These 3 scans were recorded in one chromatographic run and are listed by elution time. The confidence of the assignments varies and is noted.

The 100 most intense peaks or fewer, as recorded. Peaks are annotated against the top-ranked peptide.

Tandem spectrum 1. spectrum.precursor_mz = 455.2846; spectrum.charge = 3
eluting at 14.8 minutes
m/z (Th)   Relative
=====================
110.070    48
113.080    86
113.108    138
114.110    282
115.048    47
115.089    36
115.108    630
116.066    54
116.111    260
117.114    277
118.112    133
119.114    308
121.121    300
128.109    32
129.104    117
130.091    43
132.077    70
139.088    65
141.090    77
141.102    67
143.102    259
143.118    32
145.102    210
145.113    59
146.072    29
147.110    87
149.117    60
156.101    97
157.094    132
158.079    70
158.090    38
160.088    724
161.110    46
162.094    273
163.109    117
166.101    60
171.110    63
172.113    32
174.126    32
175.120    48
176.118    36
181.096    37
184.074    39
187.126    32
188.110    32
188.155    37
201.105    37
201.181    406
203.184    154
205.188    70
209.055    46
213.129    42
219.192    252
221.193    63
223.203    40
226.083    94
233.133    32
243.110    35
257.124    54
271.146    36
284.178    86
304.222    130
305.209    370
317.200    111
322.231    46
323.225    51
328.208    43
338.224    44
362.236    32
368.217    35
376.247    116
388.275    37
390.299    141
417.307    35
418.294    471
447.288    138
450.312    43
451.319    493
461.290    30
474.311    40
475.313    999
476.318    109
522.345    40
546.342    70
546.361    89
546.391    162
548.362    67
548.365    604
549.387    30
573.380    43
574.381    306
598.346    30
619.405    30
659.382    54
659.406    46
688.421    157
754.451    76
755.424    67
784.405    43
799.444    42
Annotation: y1 (451.319), y2 (548.365), b1 (418.294), b2 (475.313), b3 (574.381), b4 (688.421), y3-NH3 (659.406), b5-NH3 (799.444), a1 (390.299), a3 (546.391), intact tag (305.209), tag reporter (113.108), tag reporter (114.110), tag reporter (115.108), tag reporter (116.111), tag reporter (117.114), tag reporter (118.112), tag reporter (119.114), tag reporter (121.121), b2 13C (476.318)
Match: [iTRAQ8plex]-IGVNQPK[iTRAQ8plex] (probable, 85%)

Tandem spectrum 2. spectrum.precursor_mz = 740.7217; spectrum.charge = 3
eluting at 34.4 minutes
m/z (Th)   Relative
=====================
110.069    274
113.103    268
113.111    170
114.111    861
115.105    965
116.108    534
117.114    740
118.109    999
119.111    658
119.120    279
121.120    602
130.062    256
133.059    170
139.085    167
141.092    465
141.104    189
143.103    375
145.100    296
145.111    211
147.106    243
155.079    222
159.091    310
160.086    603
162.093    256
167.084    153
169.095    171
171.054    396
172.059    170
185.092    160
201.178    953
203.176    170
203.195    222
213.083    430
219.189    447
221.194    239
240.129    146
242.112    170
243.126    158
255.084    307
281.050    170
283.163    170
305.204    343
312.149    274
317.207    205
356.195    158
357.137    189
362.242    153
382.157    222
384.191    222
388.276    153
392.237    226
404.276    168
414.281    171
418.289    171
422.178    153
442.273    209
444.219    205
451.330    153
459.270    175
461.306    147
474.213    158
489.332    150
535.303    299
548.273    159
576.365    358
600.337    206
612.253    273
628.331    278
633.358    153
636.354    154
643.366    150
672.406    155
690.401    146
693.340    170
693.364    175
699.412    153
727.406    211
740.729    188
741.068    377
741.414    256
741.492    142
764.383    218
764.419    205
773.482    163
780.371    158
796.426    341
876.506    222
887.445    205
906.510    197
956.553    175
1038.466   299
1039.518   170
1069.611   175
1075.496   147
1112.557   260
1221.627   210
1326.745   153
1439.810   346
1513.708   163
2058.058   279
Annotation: -
Match: unknown

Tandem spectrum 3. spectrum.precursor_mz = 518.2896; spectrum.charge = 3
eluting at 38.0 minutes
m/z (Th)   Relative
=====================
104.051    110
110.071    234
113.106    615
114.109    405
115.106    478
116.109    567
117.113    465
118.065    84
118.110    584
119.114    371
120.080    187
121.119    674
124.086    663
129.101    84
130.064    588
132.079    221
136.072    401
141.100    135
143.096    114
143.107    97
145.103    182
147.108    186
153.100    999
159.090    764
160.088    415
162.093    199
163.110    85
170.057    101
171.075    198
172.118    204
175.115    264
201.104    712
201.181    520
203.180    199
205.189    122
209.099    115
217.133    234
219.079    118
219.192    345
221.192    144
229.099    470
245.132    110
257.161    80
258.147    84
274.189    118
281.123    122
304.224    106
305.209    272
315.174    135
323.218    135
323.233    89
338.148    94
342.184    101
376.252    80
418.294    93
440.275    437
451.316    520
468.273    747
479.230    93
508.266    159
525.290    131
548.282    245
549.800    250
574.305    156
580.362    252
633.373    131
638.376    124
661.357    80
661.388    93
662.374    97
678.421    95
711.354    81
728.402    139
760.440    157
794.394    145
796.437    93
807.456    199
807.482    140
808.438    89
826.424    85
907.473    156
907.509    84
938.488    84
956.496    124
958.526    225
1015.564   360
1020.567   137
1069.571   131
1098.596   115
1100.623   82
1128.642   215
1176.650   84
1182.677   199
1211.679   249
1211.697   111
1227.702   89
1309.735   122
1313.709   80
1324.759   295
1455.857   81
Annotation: y1 (175.115), y2 (274.189), y4 (574.305), y6 (794.394), y7 (907.473), y8 (1020.567), y2-NH3 (257.161), M immonium (104.051), W immonium (159.090), tag reporter (113.106), tag reporter (114.109), tag reporter (115.106), tag reporter (116.109), tag reporter (117.113), tag reporter (118.110), tag reporter (119.114), tag reporter (121.119)
Match: [iTRAQ8plex]-PMILGYWNVR (possible, 60%)

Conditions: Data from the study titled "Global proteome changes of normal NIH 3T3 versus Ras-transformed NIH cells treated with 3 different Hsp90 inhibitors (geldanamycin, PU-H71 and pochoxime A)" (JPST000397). Source species: Mus musculus. Experimental condition: material: cultured fibroblast cells; time: 24 h treatment; medium: DMEM with 10% fetal bovine serum; mixed in run: normal NIH-3T3 and Ras-transformed NIH-3T3 cells treated with vehicle (DMSO), geldanamycin, PU-H71 or pochoxime A. For digestion, trypsin was used. Measured on TripleTOF 5600.